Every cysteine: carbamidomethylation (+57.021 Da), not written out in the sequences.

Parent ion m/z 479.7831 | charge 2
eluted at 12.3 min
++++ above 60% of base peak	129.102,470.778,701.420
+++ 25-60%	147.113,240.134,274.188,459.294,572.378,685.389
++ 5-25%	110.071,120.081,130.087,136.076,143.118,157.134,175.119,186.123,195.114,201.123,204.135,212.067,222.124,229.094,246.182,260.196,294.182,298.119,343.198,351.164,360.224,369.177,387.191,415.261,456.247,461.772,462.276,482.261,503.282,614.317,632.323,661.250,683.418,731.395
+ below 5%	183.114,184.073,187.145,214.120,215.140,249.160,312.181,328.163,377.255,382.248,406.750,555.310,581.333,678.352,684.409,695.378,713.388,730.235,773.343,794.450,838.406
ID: EKELVNVK - confident
Precursor mass error: +2.2 ppm; Intensity explained: 65%; Cleavages seen: 7 of 7; Organism: Mus musculus; Order taken from the database: none
Labelled peaks: y(1)-H2O 129.102 | y(1)-NH3 130.087 | y(1) 147.113 | internal-VN-CO 186.123 | internal-VN 214.120 | b(2)-H2O 240.134 | y(2) 246.182 | y(3)-NH3 343.198 | y(3) 360.224 | b(3)-H2O 369.177 | b(3) 387.191 | y(7)-NH3^2 406.750 | y(7)^2 415.261 | internal-ELVN 456.247 | y(4) 459.294 | precursor-H2O^2 470.778 | b(4)-H2O 482.261 | y(5) 572.378 | b(5)-H2O 581.333 | a(6) 685.389 | b(6)-H2O 695.378 | y(6) 701.420 | b(6) 713.388 | b(7)-H2O 794.450

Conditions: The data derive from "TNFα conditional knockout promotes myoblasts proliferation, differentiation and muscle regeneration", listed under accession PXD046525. Taxonomy: Mus musculus. The sample: material: primary myoblasts; genotype: floxed control (Tnf flox); time: 2 days differentiation; extract: nuclear protein fraction. Protease for the digest: trypsin. How were the spectra acquired? On Orbitrap Exploris 480, using HCD.